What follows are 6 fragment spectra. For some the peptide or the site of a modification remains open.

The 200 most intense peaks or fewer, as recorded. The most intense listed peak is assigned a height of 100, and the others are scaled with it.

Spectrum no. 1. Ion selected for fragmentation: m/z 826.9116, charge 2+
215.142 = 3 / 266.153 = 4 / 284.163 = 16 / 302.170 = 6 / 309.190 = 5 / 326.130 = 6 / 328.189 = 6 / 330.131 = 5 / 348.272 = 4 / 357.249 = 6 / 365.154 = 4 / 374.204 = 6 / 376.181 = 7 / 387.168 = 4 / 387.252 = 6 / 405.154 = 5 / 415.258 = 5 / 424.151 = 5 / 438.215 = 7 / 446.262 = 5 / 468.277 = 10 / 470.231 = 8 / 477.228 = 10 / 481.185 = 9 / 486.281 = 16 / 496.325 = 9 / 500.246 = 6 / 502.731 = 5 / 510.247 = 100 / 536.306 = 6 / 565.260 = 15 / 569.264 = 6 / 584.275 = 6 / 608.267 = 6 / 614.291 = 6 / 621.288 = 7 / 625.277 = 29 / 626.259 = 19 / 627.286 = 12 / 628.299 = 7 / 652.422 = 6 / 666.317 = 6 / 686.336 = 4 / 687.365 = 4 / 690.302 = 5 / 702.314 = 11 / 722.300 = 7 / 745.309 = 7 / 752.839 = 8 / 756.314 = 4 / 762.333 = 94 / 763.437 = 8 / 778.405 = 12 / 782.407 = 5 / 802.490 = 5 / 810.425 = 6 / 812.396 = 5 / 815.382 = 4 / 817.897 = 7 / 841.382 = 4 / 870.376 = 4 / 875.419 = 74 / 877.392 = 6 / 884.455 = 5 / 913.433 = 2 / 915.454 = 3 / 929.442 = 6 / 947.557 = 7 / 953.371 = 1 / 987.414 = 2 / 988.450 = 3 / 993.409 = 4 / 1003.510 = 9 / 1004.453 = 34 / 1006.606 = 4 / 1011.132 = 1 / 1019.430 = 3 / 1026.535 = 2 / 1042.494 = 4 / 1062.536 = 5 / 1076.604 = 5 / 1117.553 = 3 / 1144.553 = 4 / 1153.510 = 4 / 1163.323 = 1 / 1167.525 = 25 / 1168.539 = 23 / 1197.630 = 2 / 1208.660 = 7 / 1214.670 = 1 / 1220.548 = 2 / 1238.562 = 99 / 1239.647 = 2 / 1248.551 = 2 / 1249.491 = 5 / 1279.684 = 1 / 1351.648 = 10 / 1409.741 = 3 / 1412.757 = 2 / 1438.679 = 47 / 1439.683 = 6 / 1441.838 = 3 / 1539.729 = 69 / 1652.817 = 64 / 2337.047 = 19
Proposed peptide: ITSLAYEIHDGMFR
Probability: 99%
Fragment ions: 510.25 y4, 625.28 y5, 762.33 y6, 875.42 y7, 438.22 y7^2, 1004.45 y8, 502.73 y8^2, 1167.53 y9, 584.28 y9^2, 1238.56 y10, 1351.65 y11, 1438.68 y12, 1539.73 y13, 215.14 b2, 302.17 b3, 415.26 b4, 778.41 b7, 666.32 b12^2, 745.31 y6-NH3, 1220.55 y10-H2O, 284.16 b3-H2O, 468.28 b5-H2O, 817.90 parent-H2O^2, 1652.82 parent, 1439.68 y12 isotope

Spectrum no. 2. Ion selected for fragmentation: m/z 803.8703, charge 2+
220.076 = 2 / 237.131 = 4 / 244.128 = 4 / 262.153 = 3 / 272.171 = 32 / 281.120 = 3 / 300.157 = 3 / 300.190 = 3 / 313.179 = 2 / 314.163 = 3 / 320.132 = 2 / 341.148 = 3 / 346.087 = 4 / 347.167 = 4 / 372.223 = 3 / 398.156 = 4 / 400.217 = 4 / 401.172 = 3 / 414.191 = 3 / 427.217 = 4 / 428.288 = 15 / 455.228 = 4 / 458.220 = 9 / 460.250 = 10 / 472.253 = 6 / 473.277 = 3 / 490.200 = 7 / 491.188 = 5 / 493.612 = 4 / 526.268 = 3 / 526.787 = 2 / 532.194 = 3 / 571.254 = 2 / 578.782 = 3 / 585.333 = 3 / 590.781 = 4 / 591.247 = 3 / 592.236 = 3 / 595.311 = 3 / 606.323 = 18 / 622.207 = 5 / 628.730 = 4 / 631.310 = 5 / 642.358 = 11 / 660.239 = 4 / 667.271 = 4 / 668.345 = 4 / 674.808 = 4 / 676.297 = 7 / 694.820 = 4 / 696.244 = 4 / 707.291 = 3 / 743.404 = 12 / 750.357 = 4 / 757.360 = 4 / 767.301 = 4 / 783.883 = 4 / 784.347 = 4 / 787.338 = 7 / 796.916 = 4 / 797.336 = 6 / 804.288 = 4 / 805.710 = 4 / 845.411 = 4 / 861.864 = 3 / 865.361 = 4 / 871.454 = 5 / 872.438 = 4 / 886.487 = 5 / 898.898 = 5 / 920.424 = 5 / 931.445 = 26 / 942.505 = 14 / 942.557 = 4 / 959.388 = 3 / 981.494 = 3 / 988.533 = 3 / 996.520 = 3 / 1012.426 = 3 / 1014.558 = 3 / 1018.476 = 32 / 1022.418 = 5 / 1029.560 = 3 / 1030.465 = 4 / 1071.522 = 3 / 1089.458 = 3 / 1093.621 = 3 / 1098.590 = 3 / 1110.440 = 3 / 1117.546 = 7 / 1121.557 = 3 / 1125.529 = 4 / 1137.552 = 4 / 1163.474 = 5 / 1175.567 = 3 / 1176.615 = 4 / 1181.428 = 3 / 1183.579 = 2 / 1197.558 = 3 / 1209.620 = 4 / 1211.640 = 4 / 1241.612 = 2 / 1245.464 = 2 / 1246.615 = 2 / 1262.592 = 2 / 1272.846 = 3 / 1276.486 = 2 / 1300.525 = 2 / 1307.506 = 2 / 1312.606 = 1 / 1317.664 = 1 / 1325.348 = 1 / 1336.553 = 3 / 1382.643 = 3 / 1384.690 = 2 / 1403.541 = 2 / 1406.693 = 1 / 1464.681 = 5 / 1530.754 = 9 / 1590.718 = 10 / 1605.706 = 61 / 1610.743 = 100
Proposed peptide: MTQEDSVATLDSGPR
Probability: 60%
Could also be: another sequence or form - 40%
Fragment ions: 272.17 y2, 1117.55 y11, 1246.62 y12, 490.20 b4

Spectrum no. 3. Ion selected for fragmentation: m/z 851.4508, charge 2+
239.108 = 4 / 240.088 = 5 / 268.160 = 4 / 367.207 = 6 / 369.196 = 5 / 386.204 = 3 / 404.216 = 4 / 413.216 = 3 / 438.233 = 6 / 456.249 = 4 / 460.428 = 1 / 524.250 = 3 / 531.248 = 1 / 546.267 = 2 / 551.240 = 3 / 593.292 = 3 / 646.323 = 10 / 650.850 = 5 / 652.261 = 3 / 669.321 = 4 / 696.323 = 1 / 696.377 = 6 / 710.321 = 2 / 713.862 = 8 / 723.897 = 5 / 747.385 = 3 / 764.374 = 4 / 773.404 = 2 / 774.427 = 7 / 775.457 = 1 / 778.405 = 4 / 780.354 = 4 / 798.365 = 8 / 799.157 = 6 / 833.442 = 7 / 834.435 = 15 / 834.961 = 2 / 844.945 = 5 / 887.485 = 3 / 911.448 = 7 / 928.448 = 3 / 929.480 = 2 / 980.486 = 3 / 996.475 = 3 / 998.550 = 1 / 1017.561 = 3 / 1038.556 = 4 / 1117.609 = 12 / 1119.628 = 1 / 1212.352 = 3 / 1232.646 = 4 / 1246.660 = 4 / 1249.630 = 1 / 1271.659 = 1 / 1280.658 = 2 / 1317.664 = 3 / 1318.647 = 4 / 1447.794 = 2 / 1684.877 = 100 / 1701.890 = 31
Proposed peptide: QQKAETELKELEQK
Probability: 90%
Fragment ions: 404.22 y3, 774.43 y6, 1117.61 y9, 1246.66 y10, 1317.66 y11, 456.25 b4, 778.41 b13^2, 386.20 y3-H2O, 998.55 y8-H2O, 367.21 b3-H2O, 669.32 b6-NH3, 798.37 b7-NH3, 911.45 b8-NH3, 1038.56 b9-H2O, 1280.66 b11-H2O, 1701.89 parent

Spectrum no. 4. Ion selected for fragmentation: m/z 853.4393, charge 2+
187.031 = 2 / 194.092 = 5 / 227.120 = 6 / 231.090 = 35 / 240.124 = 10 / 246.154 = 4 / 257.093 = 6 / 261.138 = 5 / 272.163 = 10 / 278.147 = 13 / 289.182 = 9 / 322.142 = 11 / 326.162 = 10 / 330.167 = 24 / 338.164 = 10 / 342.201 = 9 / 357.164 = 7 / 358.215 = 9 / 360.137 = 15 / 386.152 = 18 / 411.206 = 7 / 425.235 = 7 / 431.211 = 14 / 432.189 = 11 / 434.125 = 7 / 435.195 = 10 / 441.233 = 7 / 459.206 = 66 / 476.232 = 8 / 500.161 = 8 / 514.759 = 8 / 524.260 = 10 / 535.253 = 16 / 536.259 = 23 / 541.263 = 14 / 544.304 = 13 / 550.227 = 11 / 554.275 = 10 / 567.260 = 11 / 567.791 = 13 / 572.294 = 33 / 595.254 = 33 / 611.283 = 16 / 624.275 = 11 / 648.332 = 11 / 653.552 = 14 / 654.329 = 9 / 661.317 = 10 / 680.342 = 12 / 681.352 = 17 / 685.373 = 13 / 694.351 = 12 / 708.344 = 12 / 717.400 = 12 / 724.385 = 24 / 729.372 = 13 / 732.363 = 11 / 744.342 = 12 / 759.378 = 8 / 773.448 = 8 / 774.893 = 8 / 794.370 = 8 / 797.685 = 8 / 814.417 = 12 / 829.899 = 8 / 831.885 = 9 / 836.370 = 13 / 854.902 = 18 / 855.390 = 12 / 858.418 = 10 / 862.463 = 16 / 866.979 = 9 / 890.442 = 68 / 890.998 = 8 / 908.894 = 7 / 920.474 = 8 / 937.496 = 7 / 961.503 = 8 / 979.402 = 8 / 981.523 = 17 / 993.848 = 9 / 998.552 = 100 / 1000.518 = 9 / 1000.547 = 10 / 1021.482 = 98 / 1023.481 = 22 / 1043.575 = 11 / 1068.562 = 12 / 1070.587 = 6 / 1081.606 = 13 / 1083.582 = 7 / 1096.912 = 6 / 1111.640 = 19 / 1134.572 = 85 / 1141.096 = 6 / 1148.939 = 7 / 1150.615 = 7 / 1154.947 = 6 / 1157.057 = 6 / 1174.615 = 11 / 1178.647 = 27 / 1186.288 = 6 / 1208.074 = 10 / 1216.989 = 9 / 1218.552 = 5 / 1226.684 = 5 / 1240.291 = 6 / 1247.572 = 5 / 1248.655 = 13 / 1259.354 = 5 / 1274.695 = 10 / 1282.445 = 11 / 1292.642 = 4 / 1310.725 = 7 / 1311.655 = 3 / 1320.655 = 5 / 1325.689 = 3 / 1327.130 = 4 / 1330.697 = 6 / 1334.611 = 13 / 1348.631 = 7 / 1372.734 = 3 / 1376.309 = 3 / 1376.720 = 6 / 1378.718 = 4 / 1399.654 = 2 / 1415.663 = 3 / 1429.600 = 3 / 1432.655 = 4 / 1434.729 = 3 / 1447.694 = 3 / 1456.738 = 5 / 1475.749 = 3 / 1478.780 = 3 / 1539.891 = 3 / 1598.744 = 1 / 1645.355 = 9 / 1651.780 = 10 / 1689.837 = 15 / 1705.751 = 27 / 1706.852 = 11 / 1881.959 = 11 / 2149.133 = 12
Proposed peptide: TEVEILMNQIQEMK
Probability: 90%
Fragment ions: 535.25 y4, 648.33 y5, 890.44 y7, 1021.48 y8, 1134.57 y9, 567.79 y9^2, 1376.72 y11, 1475.75 y12, 330.17 b3, 459.21 b4, 572.29 b5, 685.37 b6, 759.38 y6-NH3, 680.34 y11-NH3^2, 729.37 y12-H2O^2, 554.28 b5-H2O, 431.21 a4, 342.20 int VEI, 358.22 int ILM

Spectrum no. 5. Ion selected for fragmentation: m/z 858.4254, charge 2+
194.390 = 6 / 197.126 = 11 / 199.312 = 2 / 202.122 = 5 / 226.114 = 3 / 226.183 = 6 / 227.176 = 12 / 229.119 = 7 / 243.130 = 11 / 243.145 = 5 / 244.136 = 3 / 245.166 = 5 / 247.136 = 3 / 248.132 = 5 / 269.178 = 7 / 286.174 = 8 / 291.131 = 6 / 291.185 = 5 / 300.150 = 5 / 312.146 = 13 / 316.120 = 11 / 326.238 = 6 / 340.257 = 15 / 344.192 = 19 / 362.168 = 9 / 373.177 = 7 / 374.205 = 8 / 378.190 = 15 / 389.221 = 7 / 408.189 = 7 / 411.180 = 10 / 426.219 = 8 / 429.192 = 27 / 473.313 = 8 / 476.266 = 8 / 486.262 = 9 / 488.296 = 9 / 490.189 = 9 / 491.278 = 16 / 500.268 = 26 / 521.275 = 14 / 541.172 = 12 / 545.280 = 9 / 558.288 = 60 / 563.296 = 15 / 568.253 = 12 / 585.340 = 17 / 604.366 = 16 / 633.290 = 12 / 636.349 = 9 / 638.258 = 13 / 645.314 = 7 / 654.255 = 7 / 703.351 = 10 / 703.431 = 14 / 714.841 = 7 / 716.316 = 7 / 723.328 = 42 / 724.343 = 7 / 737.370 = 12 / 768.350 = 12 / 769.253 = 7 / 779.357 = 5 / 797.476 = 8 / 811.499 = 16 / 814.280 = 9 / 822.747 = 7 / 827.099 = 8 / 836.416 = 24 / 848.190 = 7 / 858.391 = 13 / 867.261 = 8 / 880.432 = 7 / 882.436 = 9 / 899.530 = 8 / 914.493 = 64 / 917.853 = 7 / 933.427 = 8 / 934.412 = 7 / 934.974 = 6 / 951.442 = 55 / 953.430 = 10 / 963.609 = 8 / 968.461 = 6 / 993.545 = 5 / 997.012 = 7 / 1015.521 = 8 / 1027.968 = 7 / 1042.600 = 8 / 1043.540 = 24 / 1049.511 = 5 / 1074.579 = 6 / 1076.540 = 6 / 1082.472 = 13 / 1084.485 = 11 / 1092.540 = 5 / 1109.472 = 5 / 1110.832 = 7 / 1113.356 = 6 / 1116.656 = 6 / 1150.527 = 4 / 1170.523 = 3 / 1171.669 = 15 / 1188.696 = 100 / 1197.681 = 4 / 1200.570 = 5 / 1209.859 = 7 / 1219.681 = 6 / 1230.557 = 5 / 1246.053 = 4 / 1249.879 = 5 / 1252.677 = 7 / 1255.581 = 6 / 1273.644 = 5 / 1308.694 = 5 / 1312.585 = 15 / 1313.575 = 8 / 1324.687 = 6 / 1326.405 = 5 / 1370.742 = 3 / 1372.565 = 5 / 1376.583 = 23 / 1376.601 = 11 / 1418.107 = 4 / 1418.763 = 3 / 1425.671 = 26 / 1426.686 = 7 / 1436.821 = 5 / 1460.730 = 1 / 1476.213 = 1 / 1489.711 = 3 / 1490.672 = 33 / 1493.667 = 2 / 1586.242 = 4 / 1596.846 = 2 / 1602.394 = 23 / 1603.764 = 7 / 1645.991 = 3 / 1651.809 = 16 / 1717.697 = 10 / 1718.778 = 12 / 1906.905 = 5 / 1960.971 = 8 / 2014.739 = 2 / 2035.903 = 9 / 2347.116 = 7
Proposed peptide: ILIM[+15.9949]FMDIC[+57.0215]SELSK
Probability: 95%
Fragment ions: 476.27 y4, 563.30 y5, 723.33 y6, 836.42 y7, 951.44 y8, 1082.47 y9, 1376.58 y11, 227.18 b2, 340.26 b3, 880.43 b7, 545.28 y5-H2O, 933.43 y8-H2O, 934.41 y8-NH3, 1312.59 y11-CH4SO, 1425.67 y12-CH4SO, 1426.69 y12-CH4SO isotope

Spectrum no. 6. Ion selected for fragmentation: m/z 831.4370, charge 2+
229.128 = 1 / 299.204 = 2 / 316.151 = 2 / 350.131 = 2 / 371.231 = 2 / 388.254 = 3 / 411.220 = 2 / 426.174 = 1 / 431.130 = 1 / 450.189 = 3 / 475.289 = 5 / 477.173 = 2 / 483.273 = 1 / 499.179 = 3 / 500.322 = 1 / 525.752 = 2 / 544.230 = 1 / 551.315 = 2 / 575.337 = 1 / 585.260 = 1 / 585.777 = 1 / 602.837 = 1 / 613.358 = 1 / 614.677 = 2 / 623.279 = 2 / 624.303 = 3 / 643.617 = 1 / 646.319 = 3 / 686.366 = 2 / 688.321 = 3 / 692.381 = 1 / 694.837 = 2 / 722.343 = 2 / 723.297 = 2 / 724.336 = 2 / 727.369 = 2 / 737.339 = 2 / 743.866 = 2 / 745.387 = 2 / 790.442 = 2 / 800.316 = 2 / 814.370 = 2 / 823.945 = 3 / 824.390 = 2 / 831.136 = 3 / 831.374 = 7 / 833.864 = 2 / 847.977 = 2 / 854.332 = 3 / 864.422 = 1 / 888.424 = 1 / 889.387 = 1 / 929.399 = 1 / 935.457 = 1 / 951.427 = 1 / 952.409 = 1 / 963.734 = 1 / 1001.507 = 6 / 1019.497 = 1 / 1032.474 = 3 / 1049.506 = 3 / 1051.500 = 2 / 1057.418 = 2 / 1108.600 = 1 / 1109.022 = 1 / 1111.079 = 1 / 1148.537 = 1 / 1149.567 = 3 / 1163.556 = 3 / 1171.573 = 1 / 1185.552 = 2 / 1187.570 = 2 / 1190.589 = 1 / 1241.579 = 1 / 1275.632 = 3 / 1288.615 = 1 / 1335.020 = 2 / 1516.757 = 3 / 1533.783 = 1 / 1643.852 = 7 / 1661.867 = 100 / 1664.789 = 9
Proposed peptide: KGISLNMEQWSQLK
Probability: 90%
Fragment ions: 388.25 y3, 475.29 y4, 1049.51 y8, 1163.56 y9, 1533.78 y13, 299.20 b3, 613.36 b6, 1001.51 b9, 1187.57 b10, 371.23 y3-NH3, 1032.47 y8-NH3, 1516.76 y13-NH3, 727.37 b7-NH3, 585.78 b10-NH3^2, 1661.87 parent

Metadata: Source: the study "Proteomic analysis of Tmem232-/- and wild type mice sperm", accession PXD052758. Sampled organism(s): Mus musculus. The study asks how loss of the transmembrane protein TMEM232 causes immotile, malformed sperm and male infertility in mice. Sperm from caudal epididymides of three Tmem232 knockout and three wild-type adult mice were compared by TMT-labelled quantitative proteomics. Proteolysis: trypsin. The data come from timsTOF Pro. The peak lists were processed by MaxQuant, which moves fragments of known charge to their 1+ m/z.